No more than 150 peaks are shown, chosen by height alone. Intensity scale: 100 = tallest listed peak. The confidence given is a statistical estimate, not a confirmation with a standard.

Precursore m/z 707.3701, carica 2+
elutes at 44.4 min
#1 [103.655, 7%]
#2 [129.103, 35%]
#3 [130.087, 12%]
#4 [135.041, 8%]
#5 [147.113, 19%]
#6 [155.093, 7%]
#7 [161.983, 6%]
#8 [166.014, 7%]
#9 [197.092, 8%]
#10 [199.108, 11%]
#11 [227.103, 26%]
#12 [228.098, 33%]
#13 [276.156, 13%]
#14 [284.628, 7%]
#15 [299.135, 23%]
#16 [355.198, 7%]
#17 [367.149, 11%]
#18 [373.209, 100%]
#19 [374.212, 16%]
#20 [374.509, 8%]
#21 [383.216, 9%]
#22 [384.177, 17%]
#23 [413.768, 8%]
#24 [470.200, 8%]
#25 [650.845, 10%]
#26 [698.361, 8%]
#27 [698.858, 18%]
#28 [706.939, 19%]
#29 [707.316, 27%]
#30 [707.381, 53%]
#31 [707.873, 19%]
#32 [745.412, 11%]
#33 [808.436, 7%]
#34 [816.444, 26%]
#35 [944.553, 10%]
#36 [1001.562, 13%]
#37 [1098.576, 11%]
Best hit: (ac)-ANANGKAATSLPEK (very strong, 99%)
PTMs: acetylation on the N-terminus | Matched intensity: 62% | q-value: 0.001 | Species: Arabidopsis thaliana | Order not shown by the fragments: A8-L11
Explained peaks:
y1 147.113
y2 276.156
y3 373.209
y7 745.412
y8 816.444
y10 1001.562
y13^2+ 650.845
b2 228.098
b3 299.135
b5 470.200
y1-H2O 129.103
y1-NH3 130.087
y3-H2O 355.198
y11-NH3 1098.576
precursor-H2O^2+ 698.361
precursor-NH3^2+ 698.858
internal PE-CO 199.108
internal PE 227.103
y3 iso1 374.212

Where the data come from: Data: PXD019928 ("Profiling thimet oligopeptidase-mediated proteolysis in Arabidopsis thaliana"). Sample: Arabidopsis thaliana. Sample details: strain: Col-0; material: leaf (rosette); genotype: wild type; time: 6 weeks; extract: TCA/acetone extract, SCX peptide enrichment. Enzymatic digestion was performed using trypsin. Instrument used: Q Exactive HF-X.